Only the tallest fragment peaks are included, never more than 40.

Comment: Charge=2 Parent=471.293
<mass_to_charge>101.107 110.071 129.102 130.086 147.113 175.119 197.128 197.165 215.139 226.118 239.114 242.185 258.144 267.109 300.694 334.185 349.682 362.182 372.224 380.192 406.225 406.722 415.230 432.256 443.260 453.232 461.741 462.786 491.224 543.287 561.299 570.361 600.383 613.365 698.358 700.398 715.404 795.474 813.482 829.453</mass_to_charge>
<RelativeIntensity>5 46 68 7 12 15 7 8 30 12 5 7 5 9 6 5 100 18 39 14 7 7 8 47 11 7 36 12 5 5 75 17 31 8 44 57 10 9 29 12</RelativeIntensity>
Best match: KLSGIAPQK (confident, 99%)
PTMs: none
Molecular formula: C42H76N12O12
Intensity explained: 32%
Bonds covered: 6 of 8
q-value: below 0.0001
Source protein: Chromosome partition protein Smc (Amuc_0706, B2UQ08)
Protein positions: 176-184
Organism: Akkermansia muciniphila
Stretches of unproven order: G4-I5, P7-Q8
Peak annotations: 129.102 y1-H2O | 700.398 y7 | 372.224 y3 | 813.482 y8 | 570.361 b6 | 147.113 y1 | 443.260 y4 | 795.474 b8 | 613.365 y6 | 130.086 y1-NH3 | 242.185 b2 | 258.144 y2-NH3 | 101.107 a1
Apparently also in the isolation window: EIHEGSLR, charge 2, m/z 470.75; its peaks: 175.119 y1 | 380.192 b3 | 432.256 y4 | 561.299 y5 | 698.358 y6

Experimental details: Organism: Akkermansia muciniphila ATCC BAA-835. Sample conditions: strain: MucT (ATCC BAA-835); material: cells; medium: basal medium; treatment: vehicle control; time: 12 h. Protease for the digest: trypsin. Run on Orbitrap Exploris 480, fragmented with HCD.